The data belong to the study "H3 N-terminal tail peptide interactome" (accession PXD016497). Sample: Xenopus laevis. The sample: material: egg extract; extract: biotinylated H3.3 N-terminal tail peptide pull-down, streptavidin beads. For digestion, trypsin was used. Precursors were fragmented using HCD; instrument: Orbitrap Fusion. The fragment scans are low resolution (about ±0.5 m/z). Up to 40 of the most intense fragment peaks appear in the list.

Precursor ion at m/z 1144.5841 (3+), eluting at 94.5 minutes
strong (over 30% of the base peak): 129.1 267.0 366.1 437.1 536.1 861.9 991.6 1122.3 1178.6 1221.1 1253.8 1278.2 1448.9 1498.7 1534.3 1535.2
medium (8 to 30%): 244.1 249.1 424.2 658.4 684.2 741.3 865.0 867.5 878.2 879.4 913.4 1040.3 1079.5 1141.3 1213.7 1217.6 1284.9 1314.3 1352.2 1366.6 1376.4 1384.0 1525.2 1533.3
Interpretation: [Acetyl]-SHVAVENVLSLDQQFAGLDLNSADAHGAGIKGR
How sure: 90%
PTMs: acetylation on the N-terminus
Molecular formula: C147H235N45O50
Mass error: +2.2 ppm
Matched intensity: 53%
Bond coverage: 11 of 32
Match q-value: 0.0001
Neutral mass: 3430.730 Da
Order taken from the database: S1-H2, N7-L9, S10-F15, A16-L18, N21-H26, G27-R33
Identified fragments: 249.1: b2-H2O, 267.0: b2, 366.1: b3, 437.1: b4, 536.1: b5, 658.4: y7, 741.3: y15²⁺, 861.9: y18²⁺, 879.4: y26-H2O³⁺ or y26-NH3³⁺, 991.6: b9, 1217.6: b23-NH3²⁺ or b23-H2O²⁺, 1221.1: y24²⁺, 1253.8: y13, 1366.6: y14, 1384.0: y27²⁺, 1448.9: y28²⁺, 1498.7: y29²⁺, 1525.2: y30-NH3²⁺ or y30-H2O²⁺